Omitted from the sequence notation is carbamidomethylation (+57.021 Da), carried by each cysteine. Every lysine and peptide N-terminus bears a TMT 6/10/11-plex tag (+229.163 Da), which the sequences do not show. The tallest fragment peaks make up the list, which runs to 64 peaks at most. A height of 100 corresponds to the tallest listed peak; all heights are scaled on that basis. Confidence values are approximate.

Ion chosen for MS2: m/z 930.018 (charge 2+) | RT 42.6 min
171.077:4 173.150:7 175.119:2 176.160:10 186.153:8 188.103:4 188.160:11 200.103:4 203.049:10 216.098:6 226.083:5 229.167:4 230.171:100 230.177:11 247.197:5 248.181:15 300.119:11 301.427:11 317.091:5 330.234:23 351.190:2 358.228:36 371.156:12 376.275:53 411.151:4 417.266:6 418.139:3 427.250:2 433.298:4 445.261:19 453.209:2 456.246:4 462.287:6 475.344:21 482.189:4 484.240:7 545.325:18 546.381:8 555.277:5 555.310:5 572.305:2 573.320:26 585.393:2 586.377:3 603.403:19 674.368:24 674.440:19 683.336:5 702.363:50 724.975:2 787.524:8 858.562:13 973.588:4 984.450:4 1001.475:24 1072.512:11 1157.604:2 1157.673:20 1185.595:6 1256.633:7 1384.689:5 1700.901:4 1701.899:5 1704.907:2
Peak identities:
y1 376.275
y2 475.344
y3 603.403
y4 674.440
y5 787.524
y6 858.562
y7 973.588
y9 1157.673
b1 358.228
b2 445.261
b3 573.320
b4 702.363
b7 1001.475
b8 1072.512
b9 1185.595
b10 1256.633
b11 1384.689
y3-H2O 585.393
y3-NH3 586.377
b2-H2O 427.250
b3-H2O 555.310
b7-NH3 984.450
a1 330.234
a2 417.266
a3 545.325
a4 674.368
a9 1157.604
internal-SQ-CO 188.103
internal-AQ 200.103
internal-SQ 216.098
internal-PSD 300.119
internal-PSDA 371.156
internal-PSDAL 484.240
internal-PSDALA 555.277
tag ion 230.171
Sequence: QSQEPSDALAQVK (prob. 0.99)
Modified residues: only the fixed ones; Calculated monoisotopic mass: 1858.0202 Da; Matched intensity: 78%; Taxon: Mus musculus

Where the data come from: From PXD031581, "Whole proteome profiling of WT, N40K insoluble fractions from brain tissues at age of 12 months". The biological material was derived from Mus musculus. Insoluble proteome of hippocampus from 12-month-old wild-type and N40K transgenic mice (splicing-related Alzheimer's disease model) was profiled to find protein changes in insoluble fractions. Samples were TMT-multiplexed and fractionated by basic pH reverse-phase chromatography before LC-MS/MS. Experimental condition: run type: fraction series; material: hippocampus; time: 12 months of age; extract: RIPA-insoluble fraction (8 M urea, 2% SDS); tmt mix: wild type and N40K transgenic; fraction: 33. The sample was digested using trypsin. Which instrument and fragmentation? Q Exactive HF and HCD.